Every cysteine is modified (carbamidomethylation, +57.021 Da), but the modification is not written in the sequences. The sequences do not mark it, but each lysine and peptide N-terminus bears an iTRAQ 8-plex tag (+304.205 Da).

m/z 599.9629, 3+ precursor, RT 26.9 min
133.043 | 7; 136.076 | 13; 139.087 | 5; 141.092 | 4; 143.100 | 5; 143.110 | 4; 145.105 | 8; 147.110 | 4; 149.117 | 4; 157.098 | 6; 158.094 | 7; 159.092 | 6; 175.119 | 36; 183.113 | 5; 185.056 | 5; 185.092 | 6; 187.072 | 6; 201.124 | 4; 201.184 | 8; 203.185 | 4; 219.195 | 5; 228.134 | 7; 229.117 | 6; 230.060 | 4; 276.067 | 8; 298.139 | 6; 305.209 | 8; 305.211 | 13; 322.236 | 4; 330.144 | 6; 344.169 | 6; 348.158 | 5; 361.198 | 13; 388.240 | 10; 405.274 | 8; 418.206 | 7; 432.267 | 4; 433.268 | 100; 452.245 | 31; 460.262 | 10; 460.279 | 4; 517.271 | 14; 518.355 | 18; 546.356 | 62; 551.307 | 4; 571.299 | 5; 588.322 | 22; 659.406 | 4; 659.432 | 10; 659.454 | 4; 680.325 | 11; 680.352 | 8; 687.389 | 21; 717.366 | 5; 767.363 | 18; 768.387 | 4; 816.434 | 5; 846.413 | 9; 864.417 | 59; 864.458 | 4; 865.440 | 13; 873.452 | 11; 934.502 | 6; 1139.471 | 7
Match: M[+15.9949]VDDGSGEVQVWR (confidence 99%)
Modified residues: oxidation on M1; Theoretical neutral mass: 1796.8670 Da; Cleavages seen: 9 of 12; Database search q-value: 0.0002; Taxon: Felis catus; Measured neutral mass: 1796.867 Da; Order taken from the database: D3-S6
Interpreted peaks: y1 at 175.119, y2 at 361.198, y3 at 460.262, y4 at 588.322, y5 at 687.389, y6 at 816.434, y7 at 873.452, b1 at 452.245, b2 at 551.307, y1-NH3 at 158.094, y2-NH3 at 344.169, y4-NH3 at 571.299, b4-CH4SO at 717.366, imm W at 159.092, cleaved tag at 305.211

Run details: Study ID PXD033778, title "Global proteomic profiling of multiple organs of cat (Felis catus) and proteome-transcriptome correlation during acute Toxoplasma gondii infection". The specimen is from Felis catus. enzyme=trypsin. The data come from TripleTOF 5600.